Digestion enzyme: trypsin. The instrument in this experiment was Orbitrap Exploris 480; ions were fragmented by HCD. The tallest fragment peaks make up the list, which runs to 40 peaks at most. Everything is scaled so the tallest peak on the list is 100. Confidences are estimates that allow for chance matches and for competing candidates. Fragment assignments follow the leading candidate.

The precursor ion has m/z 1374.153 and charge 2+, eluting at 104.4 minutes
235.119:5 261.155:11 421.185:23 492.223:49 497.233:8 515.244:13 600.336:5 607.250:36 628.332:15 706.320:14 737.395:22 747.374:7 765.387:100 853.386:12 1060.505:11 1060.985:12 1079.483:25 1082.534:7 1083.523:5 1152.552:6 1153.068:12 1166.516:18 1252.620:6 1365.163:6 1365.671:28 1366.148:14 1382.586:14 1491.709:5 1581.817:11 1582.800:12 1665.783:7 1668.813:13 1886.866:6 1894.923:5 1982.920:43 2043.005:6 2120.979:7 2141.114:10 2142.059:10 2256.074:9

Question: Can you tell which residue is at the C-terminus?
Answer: Lysine, written K.

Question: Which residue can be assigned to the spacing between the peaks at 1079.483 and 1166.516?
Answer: The gap amounts to 87.033; the matching residue is serine (S) at residue mass 87.032.

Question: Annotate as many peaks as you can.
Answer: int HP (235.119) | y2 (261.155) | y3 (421.185) | y4 (492.223) | b6-H2O (497.233) | b6 (515.244) | a7 (600.336) | y5 (607.250) | b7 (628.332) | y6 (706.320) | a8 (737.395) | b8-H2O (747.374) | b8 (765.387) | y7 (853.386) | y19++ (1060.505) | y9 (1079.483) | b11 (1082.534) | y21++ (1152.552) | y10 (1166.516) | b13 (1252.620) | precursor-H2O++ (1365.163) | y12 (1382.586) | y15 (1665.783) | b17 (1668.813) | b19 (1894.923) | y18 (1982.920) | b22 (2256.074)

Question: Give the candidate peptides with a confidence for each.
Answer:
#1 LSGADAIHPGYGLLSESPEFVDAC[Carbamidomethyl]NK (0.99)

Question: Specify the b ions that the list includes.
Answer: b6, b7, b8, b11, b13, b17, b19 and b22.